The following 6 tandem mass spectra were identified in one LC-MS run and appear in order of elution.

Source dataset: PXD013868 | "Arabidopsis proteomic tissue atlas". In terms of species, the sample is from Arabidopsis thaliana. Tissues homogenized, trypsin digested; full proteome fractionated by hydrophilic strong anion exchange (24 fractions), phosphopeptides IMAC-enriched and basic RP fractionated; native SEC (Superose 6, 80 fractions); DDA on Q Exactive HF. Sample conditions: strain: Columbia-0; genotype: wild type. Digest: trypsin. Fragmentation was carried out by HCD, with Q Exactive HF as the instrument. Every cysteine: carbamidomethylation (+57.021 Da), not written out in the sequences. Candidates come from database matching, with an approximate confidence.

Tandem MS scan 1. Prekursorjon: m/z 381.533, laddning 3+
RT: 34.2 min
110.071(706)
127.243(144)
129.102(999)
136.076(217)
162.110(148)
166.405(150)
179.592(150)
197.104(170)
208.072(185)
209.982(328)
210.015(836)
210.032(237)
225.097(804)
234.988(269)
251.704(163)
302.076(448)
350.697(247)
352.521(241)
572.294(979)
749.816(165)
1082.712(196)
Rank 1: SHFAKPNWR (0.90)
Modifications: none; Share of listed intensity explained: 40%; Neutral mass: 1141.577 Da
Fragment assignments: [(110.071, "H immonium"), (197.104, "a2"), (225.097, "b2"), (350.697, "y5^2"), (352.521, "y8^3"), (572.294, "y4")]

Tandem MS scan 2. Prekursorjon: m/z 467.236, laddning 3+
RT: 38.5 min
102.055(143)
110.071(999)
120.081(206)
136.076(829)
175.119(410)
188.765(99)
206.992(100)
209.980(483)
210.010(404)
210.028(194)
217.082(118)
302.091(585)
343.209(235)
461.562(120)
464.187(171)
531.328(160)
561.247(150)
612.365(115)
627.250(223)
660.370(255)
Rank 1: HPDNYIEIKDR (0.99)
Modifications: none; Share of listed intensity explained: 55%; Neutral mass: 1398.686 Da
Fragment assignments: [(102.055, "E immonium"), (110.071, "H immonium"), (136.076, "Y immonium"), (175.119, "y1"), (461.562, "prec-NH3^3"), (464.187, "b4"), (531.328, "y4"), (627.250, "b5"), (660.370, "y5")]

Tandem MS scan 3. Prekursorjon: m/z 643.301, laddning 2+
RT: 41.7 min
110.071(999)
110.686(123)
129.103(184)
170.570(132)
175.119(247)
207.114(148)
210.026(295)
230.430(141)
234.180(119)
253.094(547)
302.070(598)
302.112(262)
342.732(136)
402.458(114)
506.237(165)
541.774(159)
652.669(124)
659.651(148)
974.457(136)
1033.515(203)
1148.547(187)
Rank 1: HDSLEQCLQR (0.90)
Modifications: only the fixed ones; Share of listed intensity explained: 42%; Neutral mass: 1284.587 Da
Fragment assignments: [(110.071, "H immonium"), (175.119, "y1"), (253.094, "b2"), (1033.515, "y8"), (1148.547, "y9")]

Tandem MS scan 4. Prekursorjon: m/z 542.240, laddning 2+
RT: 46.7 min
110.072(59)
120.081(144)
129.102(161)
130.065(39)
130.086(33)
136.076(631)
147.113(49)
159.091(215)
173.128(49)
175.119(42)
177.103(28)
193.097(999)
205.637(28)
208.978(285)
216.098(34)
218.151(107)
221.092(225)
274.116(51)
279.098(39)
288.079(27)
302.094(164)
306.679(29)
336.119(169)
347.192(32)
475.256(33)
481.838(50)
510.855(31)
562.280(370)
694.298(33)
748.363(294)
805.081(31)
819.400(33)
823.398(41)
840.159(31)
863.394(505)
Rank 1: GYDWSQEAK (0.99)
Modifications: none; Share of listed intensity explained: 78%; Neutral mass: 1082.465 Da
Fragment assignments: [(129.102, "y1-H2O"), (130.086, "y1-NH3"), (136.076, "Y immonium"), (147.113, "y1"), (159.091, "W immonium"), (193.097, "a2"), (216.098, "SQ internal"), (218.151, "y2"), (221.092, "b2"), (274.116, "WS internal"), (279.098, "YD internal"), (336.119, "b3"), (347.192, "y3"), (475.256, "y4"), (562.280, "y5"), (748.363, "y6"), (863.394, "y7")]

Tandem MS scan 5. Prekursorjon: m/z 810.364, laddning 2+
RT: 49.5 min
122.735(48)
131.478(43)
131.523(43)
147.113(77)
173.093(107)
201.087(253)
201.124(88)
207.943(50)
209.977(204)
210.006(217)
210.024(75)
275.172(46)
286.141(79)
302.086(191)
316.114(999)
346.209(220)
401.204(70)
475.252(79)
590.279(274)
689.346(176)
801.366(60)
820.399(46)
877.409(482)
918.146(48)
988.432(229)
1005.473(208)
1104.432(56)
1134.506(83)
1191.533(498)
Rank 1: AEDLGEQGMVDEAQK (0.99)
Modifications: none; Share of listed intensity explained: 78%; Neutral mass: 1618.713 Da
Fragment assignments: [(147.113, "y1"), (173.093, "a2"), (201.087, "b2"), (275.172, "y2"), (286.141, "DLG internal"), (316.114, "b3"), (346.209, "y3"), (475.252, "y4"), (590.279, "y5"), (689.346, "y6"), (801.366, "prec-H2O^2"), (820.399, "y7"), (877.409, "y8"), (988.432, "y9-NH3"), (1005.473, "y9"), (1134.506, "y10"), (1191.533, "y11")]

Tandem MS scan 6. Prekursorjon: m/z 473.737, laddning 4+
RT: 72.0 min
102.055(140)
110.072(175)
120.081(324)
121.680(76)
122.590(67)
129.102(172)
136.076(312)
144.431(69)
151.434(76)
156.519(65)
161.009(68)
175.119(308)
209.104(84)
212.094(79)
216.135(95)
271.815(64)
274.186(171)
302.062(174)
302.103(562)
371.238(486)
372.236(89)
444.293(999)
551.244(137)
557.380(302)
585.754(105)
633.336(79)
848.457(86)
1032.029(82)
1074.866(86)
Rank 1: HALKDEEYDSM(+15.99)LGIVR (0.90)
Modifications: oxidation on M11; Share of listed intensity explained: 49%; Neutral mass: 1890.919 Da
Fragment assignments: [(102.055, "E immonium"), (110.072, "H immonium"), (136.076, "Y immonium"), (175.119, "y1"), (209.104, "b2"), (274.186, "y2"), (444.293, "y4"), (551.244, "b9^2"), (557.380, "y5"), (585.754, "b10-H2O^2")]